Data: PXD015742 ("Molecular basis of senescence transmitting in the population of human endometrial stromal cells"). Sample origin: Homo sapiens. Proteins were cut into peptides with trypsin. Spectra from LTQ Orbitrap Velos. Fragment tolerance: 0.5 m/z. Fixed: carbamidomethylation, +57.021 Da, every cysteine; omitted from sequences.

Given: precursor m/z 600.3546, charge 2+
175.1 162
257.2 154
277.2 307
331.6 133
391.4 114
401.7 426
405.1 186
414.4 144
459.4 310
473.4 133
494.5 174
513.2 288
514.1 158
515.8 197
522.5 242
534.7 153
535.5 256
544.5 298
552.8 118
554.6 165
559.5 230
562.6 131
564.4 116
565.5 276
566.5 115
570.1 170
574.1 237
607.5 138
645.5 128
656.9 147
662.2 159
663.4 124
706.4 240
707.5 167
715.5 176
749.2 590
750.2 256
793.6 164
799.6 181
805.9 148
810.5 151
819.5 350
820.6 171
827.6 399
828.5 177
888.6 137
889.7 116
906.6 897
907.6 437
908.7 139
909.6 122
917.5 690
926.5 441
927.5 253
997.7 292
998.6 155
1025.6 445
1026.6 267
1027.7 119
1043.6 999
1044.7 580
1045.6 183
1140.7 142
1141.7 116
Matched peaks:
  175.1 y1
  607.5 y5
  706.4 y6
  819.5 y7
  906.6 y8
  1043.6 y9
  522.5 y9^2
  827.6 b7
  926.5 b8
  1025.6 b9
  257.2 y2-NH3
  277.2 b2-NH3
  810.5 b7-NH3
  820.6 y7 13C
  828.5 b7 13C
  907.6 y8 13C
  927.5 b8 13C
  1026.6 b9 13C
  1044.7 y9 13C
Peptide matches:
1. RHSLVSFVVR	99%
Elemental formula: C54H90N18O13 | Calculated mass: 1198.6935 Da | Precursor error: +1.0 ppm | Protein match: Spondin-2 (SPON2, Q9BUD6) | Protein positions: 145-154 | Organism: Homo sapiens | Observed mass: 1198.695 Da